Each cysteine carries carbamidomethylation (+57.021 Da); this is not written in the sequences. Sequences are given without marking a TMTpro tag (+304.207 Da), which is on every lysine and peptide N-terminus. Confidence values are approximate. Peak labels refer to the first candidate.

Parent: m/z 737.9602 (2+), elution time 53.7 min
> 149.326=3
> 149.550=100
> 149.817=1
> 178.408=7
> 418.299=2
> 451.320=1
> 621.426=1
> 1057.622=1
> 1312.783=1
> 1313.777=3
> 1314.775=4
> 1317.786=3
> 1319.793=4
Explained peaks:
451.320  y1 +K
621.426  y3 +GL
1057.622  y7
418.299  b1 +L
Top hit: LFTSTGLK, fairly high
PTMs: only the fixed ones; Elemental formula: C56[13C]14H117N11[15N]4O18; Calculated monoisotopic mass: 1473.9052 Da; Intensity explained: 4%; Cleavages seen: 3 of 7; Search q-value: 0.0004; Protein match: A-kinase anchor protein 12 (AKAP12, Q02952); Position in protein: 519-526; Taxon: Homo sapiens; Residues whose order the peaks leave open: F2-T5, G6-L7

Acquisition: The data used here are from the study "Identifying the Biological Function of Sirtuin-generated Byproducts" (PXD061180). The sample derives from Homo sapiens. Experimental condition: strain: HCT116; material: cell lysate; extract: soluble fraction after 48-58 °C heat gradient; multiplexed treatments: water control, O-acetyl-ADP-ribose, ADP-ribose, nicotinamide, NAD, AMP (1 mM each). Enzyme used for proteolysis: trypsin. Setup: Orbitrap Fusion Lumos, HCD.